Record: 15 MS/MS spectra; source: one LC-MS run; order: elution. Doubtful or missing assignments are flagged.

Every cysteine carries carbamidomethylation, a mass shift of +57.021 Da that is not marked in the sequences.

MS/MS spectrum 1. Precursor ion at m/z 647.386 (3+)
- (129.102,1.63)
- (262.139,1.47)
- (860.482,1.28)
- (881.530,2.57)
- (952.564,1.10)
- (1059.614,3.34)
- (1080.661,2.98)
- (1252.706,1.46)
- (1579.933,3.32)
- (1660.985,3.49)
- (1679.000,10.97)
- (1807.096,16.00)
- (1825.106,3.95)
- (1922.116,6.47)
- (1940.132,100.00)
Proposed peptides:
1) PKRKAKGDAKGDKAKVKD, probable
Explained intensity: 92%
Fragment assignments:
262.139 y2+
860.482 y8+
881.530 b8+
952.564 b9+
1059.614 y10+
1080.661 b10+
1252.706 b12+
1579.933 b15+
1660.985 b16-H2O+
1679.000 b16+
1807.096 b17+
1940.132 precursor+

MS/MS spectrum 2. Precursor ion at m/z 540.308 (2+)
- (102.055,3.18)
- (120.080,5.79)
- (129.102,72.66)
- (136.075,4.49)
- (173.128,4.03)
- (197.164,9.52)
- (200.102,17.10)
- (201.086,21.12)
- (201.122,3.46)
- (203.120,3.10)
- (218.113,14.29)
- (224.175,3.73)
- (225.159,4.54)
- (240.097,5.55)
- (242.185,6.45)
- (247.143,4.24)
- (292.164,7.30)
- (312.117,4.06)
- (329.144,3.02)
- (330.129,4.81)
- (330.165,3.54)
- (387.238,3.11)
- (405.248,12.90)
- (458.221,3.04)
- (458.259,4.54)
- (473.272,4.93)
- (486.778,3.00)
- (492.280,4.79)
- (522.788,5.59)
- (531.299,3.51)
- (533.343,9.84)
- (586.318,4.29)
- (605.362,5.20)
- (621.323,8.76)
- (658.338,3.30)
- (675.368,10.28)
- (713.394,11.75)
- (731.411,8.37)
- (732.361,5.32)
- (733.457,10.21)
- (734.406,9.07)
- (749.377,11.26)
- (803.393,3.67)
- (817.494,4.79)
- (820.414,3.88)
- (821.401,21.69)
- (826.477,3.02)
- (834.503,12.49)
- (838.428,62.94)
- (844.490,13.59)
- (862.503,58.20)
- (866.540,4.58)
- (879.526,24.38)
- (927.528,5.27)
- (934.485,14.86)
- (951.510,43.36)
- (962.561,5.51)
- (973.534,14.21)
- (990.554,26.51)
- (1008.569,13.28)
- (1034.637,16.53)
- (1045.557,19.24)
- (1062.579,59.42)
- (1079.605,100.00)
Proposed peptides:
1) KLYKSLEQA, confident
Explained intensity: 62%
Fragment assignments:
102.055 imm. E
136.075 imm. Y
173.128 int(SL-CO)
200.102 y2-H2O+
201.086 y2-NH3+
201.122 int(SL)
218.113 y2+
224.175 b2-H2O+
225.159 b2-NH3+
242.185 b2+
292.164 int(YK)
329.144 y3-H2O+
330.129 y3-NH3+
330.165 int(SLE)
387.238 b3-H2O+
405.248 b3+
458.221 int(SLEQ)
458.259 int(KSLE)
486.778 b8-H2O++
492.280 int(LYKS)
531.299 precursor-H2O++
533.343 b4+
658.338 y6-NH3+
675.368 y6+
733.457 b6+
820.414 y7-H2O+
821.401 y7-NH3+
834.503 a7+
838.428 y7+
844.490 b7-H2O+
862.503 b7+
934.485 y8-NH3+
951.510 y8+
962.561 a8+
973.534 b8-NH3+
990.554 b8+
1079.605 precursor+

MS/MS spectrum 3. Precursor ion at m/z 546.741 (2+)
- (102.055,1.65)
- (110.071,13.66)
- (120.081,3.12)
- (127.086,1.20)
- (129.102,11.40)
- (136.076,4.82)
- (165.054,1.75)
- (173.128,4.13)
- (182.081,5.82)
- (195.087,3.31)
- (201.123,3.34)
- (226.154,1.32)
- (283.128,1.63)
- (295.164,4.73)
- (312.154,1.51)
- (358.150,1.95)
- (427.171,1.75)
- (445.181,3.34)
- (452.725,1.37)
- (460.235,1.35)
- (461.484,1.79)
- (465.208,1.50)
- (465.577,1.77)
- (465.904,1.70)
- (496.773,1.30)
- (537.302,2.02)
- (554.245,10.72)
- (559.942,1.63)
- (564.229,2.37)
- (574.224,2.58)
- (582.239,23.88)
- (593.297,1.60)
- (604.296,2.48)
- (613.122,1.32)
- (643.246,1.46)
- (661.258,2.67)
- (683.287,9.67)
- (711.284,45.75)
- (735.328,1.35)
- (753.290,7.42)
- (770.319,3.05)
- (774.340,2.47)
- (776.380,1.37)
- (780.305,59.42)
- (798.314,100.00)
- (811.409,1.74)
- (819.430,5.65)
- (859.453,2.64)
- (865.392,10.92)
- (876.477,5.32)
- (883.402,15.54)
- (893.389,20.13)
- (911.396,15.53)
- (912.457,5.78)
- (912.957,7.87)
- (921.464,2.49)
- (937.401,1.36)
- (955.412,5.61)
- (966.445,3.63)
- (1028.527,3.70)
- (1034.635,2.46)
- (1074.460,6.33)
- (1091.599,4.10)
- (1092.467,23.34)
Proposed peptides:
1) HGYSHESLY, confident
Explained intensity: 76%
Fragment assignments:
102.055 imm. E
110.071 imm. H
136.076 imm. Y
173.128 int(SL-CO)
182.081 y1+
195.087 b2+
201.123 int(SL)
295.164 y2+
358.150 b3+
427.171 b4-H2O+
445.181 b4+
554.245 a5+
564.229 b5-H2O+
582.239 b5+
683.287 a6+
711.284 b6+
735.328 y6+
770.319 a7+
780.305 b7-H2O+
798.314 b7+
883.402 a8+
893.389 b8-H2O+
911.396 b8+
937.401 y8-H2O+
955.412 y8+
1092.467 precursor+

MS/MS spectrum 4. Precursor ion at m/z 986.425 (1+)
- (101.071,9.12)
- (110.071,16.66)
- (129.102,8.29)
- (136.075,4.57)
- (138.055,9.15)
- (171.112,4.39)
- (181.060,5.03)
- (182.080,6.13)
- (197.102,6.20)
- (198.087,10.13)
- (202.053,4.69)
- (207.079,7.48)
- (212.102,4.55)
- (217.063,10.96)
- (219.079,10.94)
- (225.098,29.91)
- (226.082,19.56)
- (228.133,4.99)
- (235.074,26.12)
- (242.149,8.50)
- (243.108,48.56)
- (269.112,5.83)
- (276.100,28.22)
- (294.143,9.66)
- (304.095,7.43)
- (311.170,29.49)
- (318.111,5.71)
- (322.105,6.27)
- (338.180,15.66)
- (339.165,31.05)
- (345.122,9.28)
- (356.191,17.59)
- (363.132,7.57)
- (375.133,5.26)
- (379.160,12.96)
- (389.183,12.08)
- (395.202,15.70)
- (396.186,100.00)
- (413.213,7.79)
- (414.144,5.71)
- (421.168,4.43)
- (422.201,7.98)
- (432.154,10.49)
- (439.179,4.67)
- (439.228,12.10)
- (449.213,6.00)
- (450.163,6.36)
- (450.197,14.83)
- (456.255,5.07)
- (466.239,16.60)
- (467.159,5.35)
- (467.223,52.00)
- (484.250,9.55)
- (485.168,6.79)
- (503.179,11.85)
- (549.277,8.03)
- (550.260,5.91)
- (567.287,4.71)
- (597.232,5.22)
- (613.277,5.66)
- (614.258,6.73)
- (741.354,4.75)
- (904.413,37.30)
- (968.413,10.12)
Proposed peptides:
1) QNIGAM[+15.9949]SSY, confident
Explained intensity: 50%
Fragment assignments:
101.071 a1+
136.075 imm. Y
182.080 y1+
242.149 int(IGA)
243.108 b2+
269.112 y2+
276.100 int(GAM[+15.9949])
304.095 int(M[+15.9949]SS-H2O)
322.105 int(M[+15.9949]SS)
356.191 b3+
363.132 int(GAM[+15.9949]S)
389.183 int(IGAM[+15.9949])
395.202 b4-H2O+
396.186 b4-NH3+
413.213 b4+
439.179 y4-CH4SO+
456.255 a5+
466.239 b5-H2O+
467.223 b5-NH3+
484.250 b5+
485.168 y4-H2O+
503.179 y4+
567.287 b6-CH4SO+
613.277 b6-H2O+
614.258 b6-NH3+
741.354 b8-CH4SO+
968.413 precursor-H2O+

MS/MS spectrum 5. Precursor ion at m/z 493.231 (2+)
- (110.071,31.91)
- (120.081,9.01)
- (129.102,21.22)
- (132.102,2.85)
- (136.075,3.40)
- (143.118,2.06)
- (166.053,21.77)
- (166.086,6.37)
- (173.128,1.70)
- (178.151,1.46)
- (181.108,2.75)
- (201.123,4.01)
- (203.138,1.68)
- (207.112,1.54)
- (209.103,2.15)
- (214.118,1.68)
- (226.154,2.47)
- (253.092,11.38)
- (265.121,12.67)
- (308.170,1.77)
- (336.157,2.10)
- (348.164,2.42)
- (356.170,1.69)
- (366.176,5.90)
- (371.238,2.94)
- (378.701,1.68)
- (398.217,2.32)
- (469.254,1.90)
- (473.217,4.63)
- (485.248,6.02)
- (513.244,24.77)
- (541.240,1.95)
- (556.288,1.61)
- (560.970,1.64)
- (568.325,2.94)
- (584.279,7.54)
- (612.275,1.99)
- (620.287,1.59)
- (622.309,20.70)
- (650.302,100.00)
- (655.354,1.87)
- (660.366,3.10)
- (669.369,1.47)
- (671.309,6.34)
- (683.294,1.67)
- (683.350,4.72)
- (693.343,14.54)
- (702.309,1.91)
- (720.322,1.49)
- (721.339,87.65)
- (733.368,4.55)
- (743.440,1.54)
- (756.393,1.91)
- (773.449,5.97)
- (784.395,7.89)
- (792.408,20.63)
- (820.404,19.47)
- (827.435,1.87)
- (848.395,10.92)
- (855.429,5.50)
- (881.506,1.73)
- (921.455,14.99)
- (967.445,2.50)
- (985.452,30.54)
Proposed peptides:
1) HDLFHAVM[+15.9949], confident
Explained intensity: 79%
Fragment assignments:
110.071 imm. H
120.081 imm. F
166.053 y1+
181.108 int(HA-CO)
201.123 y2-CH4SO+
209.103 int(HA)
253.092 b2+
265.121 y2+
308.170 int(HAV)
336.157 y3+
348.164 b3-H2O+
356.170 int(FHA)
366.176 b3+
398.217 int(LFH)
469.254 int(LFHA)
473.217 y4+
485.248 a4+
513.244 b4+
556.288 y5-CH4SO+
620.287 y5+
622.309 a5+
650.302 b5+
669.369 y6-CH4SO+
693.343 a6+
721.339 b6+
733.368 y6+
784.395 y7-CH4SO+
792.408 a7+
820.404 b7+
848.395 y7+
985.452 precursor+

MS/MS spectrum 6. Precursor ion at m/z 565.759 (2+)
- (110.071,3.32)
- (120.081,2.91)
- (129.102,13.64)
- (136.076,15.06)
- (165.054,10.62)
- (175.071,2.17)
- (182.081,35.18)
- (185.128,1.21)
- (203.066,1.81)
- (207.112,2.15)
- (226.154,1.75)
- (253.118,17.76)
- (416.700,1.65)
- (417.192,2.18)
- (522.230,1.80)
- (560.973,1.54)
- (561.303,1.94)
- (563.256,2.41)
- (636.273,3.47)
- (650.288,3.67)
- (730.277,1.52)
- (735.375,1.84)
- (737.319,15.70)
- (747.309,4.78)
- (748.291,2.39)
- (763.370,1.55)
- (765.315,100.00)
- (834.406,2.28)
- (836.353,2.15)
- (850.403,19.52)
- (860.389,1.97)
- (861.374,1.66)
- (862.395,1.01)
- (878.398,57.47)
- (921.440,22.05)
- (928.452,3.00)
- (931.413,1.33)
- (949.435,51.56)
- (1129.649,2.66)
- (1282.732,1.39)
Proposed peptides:
1) DSYRNEIAY, confident
Explained intensity: 86%
Fragment assignments:
136.076 imm. Y
175.071 a2+
182.081 y1+
185.128 int(IA)
203.066 b2+
253.118 y2+
522.230 b4+
563.256 int(YRNE)
636.273 b5+
737.319 a6+
747.309 b6-H2O+
748.291 b6-NH3+
765.315 b6+
850.403 a7+
860.389 b7-H2O+
861.374 b7-NH3+
878.398 b7+
921.440 a8+
928.452 y7+
949.435 b8+

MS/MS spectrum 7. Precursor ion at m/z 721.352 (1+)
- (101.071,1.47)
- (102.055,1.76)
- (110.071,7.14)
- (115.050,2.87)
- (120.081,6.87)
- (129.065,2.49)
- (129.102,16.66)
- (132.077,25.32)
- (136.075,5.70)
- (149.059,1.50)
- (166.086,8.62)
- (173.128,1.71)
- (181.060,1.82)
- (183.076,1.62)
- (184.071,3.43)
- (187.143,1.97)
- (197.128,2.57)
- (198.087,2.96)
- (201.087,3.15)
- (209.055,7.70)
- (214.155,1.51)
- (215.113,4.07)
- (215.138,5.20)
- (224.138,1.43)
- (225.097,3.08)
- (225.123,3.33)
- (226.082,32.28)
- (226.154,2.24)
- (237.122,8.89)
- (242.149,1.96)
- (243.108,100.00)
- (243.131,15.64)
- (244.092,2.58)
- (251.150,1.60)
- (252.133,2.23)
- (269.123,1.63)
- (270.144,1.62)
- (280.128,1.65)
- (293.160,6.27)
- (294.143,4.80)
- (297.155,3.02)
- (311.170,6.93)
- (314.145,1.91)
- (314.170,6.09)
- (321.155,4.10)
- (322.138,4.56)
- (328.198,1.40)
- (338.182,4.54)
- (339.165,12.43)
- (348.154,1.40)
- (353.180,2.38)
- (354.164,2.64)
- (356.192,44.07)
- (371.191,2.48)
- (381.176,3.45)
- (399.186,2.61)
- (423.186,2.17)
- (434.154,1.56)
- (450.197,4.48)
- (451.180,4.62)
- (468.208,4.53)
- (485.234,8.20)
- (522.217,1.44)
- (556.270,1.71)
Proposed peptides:
1) TAPSAGAF, probable
Explained intensity: 12%
Fragment assignments:
120.081 imm. F
166.086 y1+
237.122 y2+
242.149 a3+
270.144 b3+
294.143 y3+
339.165 b4-H2O+
485.234 b6+
556.270 b7+

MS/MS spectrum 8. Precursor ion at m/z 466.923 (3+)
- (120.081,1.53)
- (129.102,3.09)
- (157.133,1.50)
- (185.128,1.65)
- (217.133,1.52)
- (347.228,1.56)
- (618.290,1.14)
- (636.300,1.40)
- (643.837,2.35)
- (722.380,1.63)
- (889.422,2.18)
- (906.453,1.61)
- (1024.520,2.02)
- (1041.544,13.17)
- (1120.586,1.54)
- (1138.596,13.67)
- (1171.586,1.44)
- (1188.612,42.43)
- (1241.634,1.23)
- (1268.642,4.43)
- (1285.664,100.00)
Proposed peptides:
1) IPFYRGERITF, probable
Explained intensity: 83%
Fragment assignments:
120.081 imm. F
722.380 y6+
1024.520 y8-NH3+
1041.544 y8+
1171.586 y9-NH3+
1188.612 y9+
1268.642 y10-NH3+
1285.664 y10+

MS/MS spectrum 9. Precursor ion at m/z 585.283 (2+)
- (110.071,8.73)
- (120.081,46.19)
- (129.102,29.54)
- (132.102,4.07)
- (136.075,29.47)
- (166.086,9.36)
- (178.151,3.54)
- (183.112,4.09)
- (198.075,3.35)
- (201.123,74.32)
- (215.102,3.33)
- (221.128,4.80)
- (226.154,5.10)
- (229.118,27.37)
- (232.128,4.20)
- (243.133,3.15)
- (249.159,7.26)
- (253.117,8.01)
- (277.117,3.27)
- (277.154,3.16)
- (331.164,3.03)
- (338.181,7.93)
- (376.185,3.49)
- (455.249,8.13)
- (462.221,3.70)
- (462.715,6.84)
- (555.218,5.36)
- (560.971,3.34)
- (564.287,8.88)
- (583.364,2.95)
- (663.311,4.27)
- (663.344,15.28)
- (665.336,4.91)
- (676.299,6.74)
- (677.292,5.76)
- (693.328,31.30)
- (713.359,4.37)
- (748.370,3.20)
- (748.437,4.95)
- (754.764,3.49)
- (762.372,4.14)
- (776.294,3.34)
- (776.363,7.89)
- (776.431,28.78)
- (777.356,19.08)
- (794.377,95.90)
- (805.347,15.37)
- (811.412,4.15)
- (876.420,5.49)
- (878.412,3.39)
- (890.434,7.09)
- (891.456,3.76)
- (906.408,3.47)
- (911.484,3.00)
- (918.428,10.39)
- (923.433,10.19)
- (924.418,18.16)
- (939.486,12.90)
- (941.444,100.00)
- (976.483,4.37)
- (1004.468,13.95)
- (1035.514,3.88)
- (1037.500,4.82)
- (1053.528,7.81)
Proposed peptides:
1) DLFTERNQF, confident
Explained intensity: 62%
Fragment assignments:
120.081 imm. F
166.086 y1+
201.123 a2+
229.118 b2+
277.117 y2-NH3+
376.185 b3+
462.221 y7-H2O++
462.715 y7-NH3++
564.287 y4+
676.299 y5-NH3+
693.328 y5+
762.372 b6+
776.363 y6-H2O+
777.356 y6-NH3+
794.377 y6+
876.420 b7+
923.433 y7-H2O+
924.418 y7-NH3+
941.444 y7+
976.483 a8+
1004.468 b8+
1037.500 y8-NH3+

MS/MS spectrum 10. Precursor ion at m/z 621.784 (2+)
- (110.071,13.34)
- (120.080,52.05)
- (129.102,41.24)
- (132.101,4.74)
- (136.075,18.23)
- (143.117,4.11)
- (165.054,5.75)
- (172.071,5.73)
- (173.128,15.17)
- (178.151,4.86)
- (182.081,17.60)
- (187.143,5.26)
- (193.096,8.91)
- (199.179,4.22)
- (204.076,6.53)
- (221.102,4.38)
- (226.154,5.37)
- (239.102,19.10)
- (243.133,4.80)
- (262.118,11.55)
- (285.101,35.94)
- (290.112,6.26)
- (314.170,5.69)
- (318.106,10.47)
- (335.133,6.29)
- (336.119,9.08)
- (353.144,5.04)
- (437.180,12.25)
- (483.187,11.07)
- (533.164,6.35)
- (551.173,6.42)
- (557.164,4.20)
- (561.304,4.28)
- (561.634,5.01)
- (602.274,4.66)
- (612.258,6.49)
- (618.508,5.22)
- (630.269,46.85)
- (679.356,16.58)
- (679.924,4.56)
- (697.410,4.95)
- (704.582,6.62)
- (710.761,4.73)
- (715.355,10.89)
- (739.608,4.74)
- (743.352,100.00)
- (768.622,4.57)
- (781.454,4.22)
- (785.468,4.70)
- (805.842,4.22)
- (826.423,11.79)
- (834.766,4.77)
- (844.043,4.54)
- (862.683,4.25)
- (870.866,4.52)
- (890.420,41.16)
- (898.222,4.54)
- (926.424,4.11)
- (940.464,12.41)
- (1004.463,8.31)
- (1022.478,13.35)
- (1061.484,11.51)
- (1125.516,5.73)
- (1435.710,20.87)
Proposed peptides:
1) HM[+15.9949]PTFLFNGY, confident
Explained intensity: 63%
Fragment assignments:
110.071 imm. H
120.080 imm. F
136.075 imm. Y
172.071 int(NG)
182.081 y1+
221.102 b2-CH4SO+
239.102 y2+
262.118 int(FN)
285.101 b2+
335.133 y3-H2O+
336.119 y3-NH3+
353.144 y3+
483.187 y4-NH3+
602.274 a5+
612.258 b5-H2O+
630.269 b5+
679.356 b6-CH4SO+
715.355 a6+
743.352 b6+
826.423 b7-CH4SO+
890.420 b7+
940.464 b8-CH4SO+
1004.463 b8+
1061.484 b9+

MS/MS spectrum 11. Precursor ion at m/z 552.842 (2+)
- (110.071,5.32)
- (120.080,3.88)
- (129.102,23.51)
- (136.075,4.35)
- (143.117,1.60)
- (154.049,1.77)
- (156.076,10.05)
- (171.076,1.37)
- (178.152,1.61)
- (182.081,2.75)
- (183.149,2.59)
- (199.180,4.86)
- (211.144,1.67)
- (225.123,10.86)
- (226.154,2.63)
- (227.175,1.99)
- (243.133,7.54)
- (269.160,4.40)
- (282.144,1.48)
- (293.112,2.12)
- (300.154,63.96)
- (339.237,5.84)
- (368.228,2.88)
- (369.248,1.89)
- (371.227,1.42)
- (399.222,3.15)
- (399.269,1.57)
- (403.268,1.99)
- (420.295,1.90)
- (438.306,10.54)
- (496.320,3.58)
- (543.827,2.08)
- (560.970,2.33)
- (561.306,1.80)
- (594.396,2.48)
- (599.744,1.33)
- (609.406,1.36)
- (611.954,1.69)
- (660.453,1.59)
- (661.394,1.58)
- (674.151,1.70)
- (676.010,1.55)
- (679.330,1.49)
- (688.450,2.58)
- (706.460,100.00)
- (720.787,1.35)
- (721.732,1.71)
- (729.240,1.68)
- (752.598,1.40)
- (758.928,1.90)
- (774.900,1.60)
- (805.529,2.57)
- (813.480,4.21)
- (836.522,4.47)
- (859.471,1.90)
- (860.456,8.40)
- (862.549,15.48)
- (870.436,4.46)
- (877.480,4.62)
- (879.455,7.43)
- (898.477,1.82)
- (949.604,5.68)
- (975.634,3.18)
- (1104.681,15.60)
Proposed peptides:
1) [+42.0106]-SIGVPIKVLH, confident
Explained intensity: 70%
Fragment assignments:
110.071 imm. H
156.076 y1+
183.149 int(PI-CO)
211.144 int(PI)
225.123 b2-H2O+
243.133 b2+
269.160 y2+
282.144 b3-H2O+
300.154 b3+
339.237 int(PIK)
368.228 y3+
371.227 a4+
399.222 b4+
403.268 y7++
438.306 int(VPIK)
496.320 y4+
609.406 y5+
706.460 y6+
805.529 y7+
836.522 b8+
862.549 y8+
949.604 b9+
975.634 y9+
1104.681 precursor+

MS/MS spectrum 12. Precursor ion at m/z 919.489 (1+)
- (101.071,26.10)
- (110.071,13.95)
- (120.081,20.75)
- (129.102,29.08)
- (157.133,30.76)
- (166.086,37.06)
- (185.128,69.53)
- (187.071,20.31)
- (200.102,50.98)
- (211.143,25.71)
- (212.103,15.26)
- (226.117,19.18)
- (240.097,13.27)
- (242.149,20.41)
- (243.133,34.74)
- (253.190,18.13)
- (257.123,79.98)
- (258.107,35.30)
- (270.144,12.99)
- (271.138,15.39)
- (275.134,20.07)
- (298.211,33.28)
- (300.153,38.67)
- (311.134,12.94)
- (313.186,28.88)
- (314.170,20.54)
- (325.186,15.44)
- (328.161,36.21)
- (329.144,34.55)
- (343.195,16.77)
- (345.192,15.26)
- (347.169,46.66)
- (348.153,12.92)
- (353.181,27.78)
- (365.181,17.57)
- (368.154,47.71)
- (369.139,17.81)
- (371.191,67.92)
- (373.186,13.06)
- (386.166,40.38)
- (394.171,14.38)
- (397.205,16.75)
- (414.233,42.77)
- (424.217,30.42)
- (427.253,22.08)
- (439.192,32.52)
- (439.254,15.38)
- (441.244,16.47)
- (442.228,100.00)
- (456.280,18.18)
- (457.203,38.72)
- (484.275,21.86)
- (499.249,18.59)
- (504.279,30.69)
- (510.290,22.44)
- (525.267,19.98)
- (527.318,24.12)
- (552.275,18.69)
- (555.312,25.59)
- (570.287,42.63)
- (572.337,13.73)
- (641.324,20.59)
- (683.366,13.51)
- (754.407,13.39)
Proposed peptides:
1) LAQELQAF, possible
2) LQAELQAF, unlikely
More than one sequence is compatible with the scan.
Fragment assignments (best match):
101.071 imm. Q
120.081 imm. F
157.133 a2+
166.086 y1+
185.128 b2+
311.134 int(AQE-H2O)
313.186 b3+
329.144 int(AQE)
347.169 y3-H2O+
353.181 int(QEL-H2O)
365.181 y3+
371.191 int(QEL)
414.233 a4+
424.217 b4-H2O+
442.228 b4+
499.249 int(QELQ)
527.318 a5+
555.312 b5+
683.366 b6+
754.407 b7+

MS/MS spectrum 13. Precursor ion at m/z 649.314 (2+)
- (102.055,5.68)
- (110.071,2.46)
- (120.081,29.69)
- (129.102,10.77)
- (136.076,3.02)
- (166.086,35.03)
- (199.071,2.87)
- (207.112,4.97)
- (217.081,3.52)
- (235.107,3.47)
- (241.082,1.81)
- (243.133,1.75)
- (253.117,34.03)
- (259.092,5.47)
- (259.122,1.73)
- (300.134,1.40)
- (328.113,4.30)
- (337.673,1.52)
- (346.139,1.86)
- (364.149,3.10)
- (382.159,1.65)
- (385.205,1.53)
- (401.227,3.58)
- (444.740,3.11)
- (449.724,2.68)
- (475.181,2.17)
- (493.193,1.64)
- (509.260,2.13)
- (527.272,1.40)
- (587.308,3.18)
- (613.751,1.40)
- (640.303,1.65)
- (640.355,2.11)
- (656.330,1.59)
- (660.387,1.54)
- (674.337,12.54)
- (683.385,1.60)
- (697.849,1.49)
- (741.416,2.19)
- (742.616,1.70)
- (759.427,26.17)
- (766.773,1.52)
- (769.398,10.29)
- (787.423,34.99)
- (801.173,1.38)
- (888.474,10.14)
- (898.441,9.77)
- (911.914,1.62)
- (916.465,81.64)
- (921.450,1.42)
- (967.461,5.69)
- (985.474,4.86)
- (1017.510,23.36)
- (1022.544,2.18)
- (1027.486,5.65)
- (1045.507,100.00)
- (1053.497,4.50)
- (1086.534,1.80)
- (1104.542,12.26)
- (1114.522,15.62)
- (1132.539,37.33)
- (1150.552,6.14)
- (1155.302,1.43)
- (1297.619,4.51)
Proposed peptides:
1) FPRWSIEESF, confident
Explained intensity: 86%
Fragment assignments:
102.055 imm. E
120.081 imm. F
166.086 y1+
199.071 int(ES-H2O)
217.081 int(ES)
235.107 y2-H2O+
241.082 int(EE-H2O)
243.133 int(IE)
253.117 y2+
259.092 int(EE)
337.673 b5++
364.149 y3-H2O+
382.159 y3+
385.205 b6-H2O++
401.227 b3+
493.193 y4-H2O+
527.272 int(PRWS)
587.308 b4+
640.303 precursor-H2O++
640.355 int(PRWSI)
656.330 b5-H2O+
674.337 b5+
759.427 a6+
769.398 int(PRWSIE)
787.423 b6+
888.474 a7+
916.465 b7+
1017.510 a8+
1045.507 b8+
1053.497 y8+
1104.542 a9+
1114.522 b9-H2O+
1132.539 b9+
1150.552 y9+
1297.619 precursor+

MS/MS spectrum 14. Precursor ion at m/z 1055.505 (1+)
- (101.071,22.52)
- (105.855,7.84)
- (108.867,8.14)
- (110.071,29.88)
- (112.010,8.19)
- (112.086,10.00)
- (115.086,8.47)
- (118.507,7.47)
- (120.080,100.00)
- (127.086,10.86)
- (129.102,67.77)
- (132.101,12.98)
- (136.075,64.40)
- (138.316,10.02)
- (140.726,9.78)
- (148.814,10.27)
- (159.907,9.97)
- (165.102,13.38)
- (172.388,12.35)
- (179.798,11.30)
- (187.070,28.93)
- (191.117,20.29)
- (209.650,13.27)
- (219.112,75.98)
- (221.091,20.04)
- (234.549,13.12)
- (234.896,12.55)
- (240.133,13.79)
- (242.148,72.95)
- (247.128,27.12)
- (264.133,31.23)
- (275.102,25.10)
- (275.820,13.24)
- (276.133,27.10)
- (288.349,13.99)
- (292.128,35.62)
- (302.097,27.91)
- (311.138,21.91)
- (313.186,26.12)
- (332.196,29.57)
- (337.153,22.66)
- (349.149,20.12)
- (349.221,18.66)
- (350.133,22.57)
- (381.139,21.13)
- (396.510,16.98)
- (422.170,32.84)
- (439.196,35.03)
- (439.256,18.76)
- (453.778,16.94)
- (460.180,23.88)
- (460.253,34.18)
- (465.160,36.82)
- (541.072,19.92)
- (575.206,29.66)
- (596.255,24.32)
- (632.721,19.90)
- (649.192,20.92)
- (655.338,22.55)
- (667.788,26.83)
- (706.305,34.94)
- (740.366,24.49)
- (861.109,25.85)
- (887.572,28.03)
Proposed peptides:
1) FAIQYGEDL, confident
Explained intensity: 37%
Fragment assignments:
101.071 imm. Q
120.080 imm. F
132.101 y1+
136.075 imm. Y
191.117 a2+
219.112 b2+
247.128 y2+
302.097 int(GED)
313.186 int(AIQ)
332.196 b3+
349.149 int(QYG)
350.133 int(YGE)
460.253 b4+
465.160 int(YGED)
596.255 y5+
706.305 y6-H2O+

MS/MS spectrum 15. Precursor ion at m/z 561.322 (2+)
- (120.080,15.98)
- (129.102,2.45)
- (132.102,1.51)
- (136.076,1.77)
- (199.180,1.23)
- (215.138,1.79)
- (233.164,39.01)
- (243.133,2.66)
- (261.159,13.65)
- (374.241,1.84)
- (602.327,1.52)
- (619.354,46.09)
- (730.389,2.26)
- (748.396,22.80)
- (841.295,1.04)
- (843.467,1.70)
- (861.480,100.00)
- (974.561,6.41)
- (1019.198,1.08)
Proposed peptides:
1) FILEPRSFL, confident
Explained intensity: 97%
Fragment assignments:
120.080 imm. F
132.102 y1+
215.138 int(LE-CO)
233.164 a2+
243.133 int(LE)
261.159 b2+
374.241 b3+
602.327 y5-NH3+
619.354 y5+
730.389 y6-H2O+
748.396 y6+
843.467 b7+
861.480 y7+
974.561 y8+

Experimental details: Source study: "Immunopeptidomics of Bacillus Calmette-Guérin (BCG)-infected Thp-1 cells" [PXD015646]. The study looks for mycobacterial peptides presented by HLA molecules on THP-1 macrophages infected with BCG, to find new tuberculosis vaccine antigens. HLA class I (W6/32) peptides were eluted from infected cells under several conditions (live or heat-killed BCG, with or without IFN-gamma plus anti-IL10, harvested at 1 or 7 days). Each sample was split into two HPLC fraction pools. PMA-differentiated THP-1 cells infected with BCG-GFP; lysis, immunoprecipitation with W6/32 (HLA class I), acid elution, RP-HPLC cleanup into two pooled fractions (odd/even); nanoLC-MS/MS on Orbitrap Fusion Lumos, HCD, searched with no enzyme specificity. Recorded for this sample: organism: Homo sapiens infected with Mycobacterium bovis BCG; strain: THP-1; material: macrophage-like cells (PMA-differentiated); treatment: infection with BCG-GFP; extract: HLA class I-bound peptides (W6/32 immunoprecipitation); fraction: pooled even HPLC fractions. The peptides were not produced by a protease digestion step. The mass spectrometer was Orbitrap Fusion Lumos.